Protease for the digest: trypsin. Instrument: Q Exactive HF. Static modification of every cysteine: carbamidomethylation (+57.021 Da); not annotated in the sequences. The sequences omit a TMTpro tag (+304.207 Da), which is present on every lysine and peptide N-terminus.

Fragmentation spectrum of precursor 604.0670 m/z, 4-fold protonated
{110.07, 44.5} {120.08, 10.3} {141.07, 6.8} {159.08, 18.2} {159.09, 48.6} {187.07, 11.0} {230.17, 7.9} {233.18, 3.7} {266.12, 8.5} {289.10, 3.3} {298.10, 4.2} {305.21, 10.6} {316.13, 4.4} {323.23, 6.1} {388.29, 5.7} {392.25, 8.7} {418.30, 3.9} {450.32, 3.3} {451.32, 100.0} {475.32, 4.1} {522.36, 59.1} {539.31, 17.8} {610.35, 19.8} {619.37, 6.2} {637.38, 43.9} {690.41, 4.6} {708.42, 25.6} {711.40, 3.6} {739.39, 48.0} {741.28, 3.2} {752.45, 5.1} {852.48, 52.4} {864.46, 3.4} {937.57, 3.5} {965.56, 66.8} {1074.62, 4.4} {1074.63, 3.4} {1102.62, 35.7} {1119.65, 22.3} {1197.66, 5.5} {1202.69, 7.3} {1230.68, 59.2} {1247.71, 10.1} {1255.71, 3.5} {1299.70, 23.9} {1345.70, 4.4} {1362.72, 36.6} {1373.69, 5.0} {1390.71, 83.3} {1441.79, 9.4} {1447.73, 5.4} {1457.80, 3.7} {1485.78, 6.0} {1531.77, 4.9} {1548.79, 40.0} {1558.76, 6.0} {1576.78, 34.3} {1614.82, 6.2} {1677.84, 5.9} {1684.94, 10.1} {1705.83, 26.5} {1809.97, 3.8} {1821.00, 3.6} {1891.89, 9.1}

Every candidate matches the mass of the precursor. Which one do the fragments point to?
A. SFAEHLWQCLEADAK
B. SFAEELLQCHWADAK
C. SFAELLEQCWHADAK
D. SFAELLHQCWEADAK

It's D: SFAELLHQCWEADAK.

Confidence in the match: near certain
Peak identities: 110.07: imm(H) | 120.08: imm(F) | 159.08: AD-CO internal | 159.09: imm(W) | 187.07: AD internal | 266.12: HQ internal | 289.10: QC internal | 305.21: whole tag | 316.13: WE internal | 392.25: b1 | 451.32: y1 | 522.36: y2 | 539.31: b2 | 610.35: b3 | 619.37: y3-H2O | 637.38: y3 | 690.41: y4-H2O | 708.42: y4 | 711.40: a4 | 739.39: b4 | 852.48: b5 | 937.57: a6 | 965.56: b6 | 1074.62: a7 | 1102.62: b7 | 1202.69: a8 | 1230.68: b8 | 1362.72: a9 | 1373.69: b9-NH3 | 1390.71: b9 | 1548.79: a10 | 1576.78: b10 | 1677.84: a11 | 1705.83: b11 | 1891.89: b13